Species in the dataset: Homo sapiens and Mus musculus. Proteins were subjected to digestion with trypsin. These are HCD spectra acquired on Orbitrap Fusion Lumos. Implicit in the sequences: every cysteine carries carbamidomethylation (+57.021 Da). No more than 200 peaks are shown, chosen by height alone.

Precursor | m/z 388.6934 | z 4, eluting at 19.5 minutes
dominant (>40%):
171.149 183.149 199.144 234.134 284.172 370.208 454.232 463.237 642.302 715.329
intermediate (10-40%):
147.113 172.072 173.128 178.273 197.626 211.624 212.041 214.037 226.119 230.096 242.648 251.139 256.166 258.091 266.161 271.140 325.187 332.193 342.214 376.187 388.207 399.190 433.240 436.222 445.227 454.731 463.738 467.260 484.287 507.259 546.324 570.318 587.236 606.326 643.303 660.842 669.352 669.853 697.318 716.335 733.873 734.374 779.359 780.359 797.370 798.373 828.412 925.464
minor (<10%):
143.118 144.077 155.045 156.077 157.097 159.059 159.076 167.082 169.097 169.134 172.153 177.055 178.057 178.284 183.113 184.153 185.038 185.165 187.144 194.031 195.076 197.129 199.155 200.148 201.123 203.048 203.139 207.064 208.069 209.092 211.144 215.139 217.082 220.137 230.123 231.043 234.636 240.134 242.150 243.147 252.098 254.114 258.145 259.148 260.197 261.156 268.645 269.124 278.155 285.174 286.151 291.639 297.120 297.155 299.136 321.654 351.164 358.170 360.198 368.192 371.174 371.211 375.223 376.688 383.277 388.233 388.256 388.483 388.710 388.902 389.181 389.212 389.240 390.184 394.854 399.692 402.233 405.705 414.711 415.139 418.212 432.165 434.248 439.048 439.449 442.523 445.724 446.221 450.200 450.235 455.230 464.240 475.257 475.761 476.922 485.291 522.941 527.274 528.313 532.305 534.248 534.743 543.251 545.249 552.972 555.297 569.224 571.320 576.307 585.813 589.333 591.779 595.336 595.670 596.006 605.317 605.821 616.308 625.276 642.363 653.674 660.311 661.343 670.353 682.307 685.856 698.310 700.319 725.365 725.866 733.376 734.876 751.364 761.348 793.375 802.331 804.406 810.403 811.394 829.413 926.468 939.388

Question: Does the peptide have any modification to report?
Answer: Modifications to report: none.

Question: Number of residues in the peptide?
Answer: Its length is 13 residues.

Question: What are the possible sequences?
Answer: {"VVGNPCPICRDHK": 0.99}

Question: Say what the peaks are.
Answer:
147.113	y1
171.149	a2
172.153	a2 13C
199.144	b2
200.148	b2 13C
256.166	b3
266.161	y2-H2O
269.124	GNP internal
271.140	VGN internal
278.155	y4++
284.172	y2
285.174	y2 13C
342.214	a4
358.170	y5++
368.192	VGNP internal
370.208	b4
371.174	CPI internal
371.211	b4 13C
394.854	y9+++
405.705	y6-H2O++
414.711	y6++
432.165	CRD internal
450.235	b5-NH3
454.232	y7-H2O++
454.731	y7-H2O++ 13C
455.230	y7-H2O++ 13C2
463.237	y7++
463.738	y7++ 13C
464.240	y7++ 13C2
467.260	b5
527.274	PICR internal
534.248	y8-H2O++
534.743	y8-NH3++
543.251	y8++
545.249	ICRD internal
555.297	y4
569.224	CRDH internal
591.779	y9++
642.302	PICRD internal
643.303	PICRD internal 13C
697.318	y5-H2O
698.310	y5-NH3
715.329	y5
716.335	y5 13C
779.359	PICRDH internal
780.359	PICRDH internal 13C
810.403	y6-H2O
811.394	y6-NH3
828.412	y6
829.413	y6 13C
925.464	y7
926.468	y7 13C

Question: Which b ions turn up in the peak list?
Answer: b2, b3, b4 and b5.

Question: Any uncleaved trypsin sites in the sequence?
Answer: Count: 1. Location: after R10.

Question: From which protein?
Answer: Small ribosomal subunit protein mS40 (MRPS18B, Q9Y676, Homo sapiens), residues 100 to 112.

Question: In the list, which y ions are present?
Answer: y1, y2, y4, y5, y6, y7, y8 and y9.